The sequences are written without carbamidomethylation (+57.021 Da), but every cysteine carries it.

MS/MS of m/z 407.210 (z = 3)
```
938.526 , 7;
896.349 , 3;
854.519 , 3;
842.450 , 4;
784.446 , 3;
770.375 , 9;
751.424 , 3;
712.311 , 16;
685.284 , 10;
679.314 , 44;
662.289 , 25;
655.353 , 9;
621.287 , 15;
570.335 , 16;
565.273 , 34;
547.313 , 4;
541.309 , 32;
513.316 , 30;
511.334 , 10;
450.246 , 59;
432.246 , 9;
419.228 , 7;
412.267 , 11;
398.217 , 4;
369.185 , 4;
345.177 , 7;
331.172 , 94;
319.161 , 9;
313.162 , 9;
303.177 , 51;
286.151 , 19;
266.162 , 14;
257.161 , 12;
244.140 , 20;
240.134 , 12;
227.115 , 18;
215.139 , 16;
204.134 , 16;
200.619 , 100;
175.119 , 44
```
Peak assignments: y(1) = 175.119, y(2) = 303.177, y(3) = 450.246, y(4) = 565.273, y(5) = 679.314, b(2) = 244.140, b(3) = 331.172, b(5) = 541.309, b(6) = 655.353, b(7) = 770.375, y(2)-NH3 = 286.151, y(5)-NH3 = 662.289, b(2)-NH3 = 227.115, b(3)-H2O = 313.162, a(5) = 513.316
Call: SRSPLNDFQR
Confidence: 99%
Could also be: none close
Modifications: none; Molecular formula: C51H82N18O17; Calculated monoisotopic mass: 1218.6105 Da; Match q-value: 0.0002; Protein match: Hepatocyte growth factor-like protein (LOC106582772, A0A1S3P228); Position in protein: 20-29; Neutral mass: 1218.608 Da

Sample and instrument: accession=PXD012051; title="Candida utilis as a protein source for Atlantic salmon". The sample was obtained from Salmo salar. The protease used was trypsin. Spectra from Q Exactive.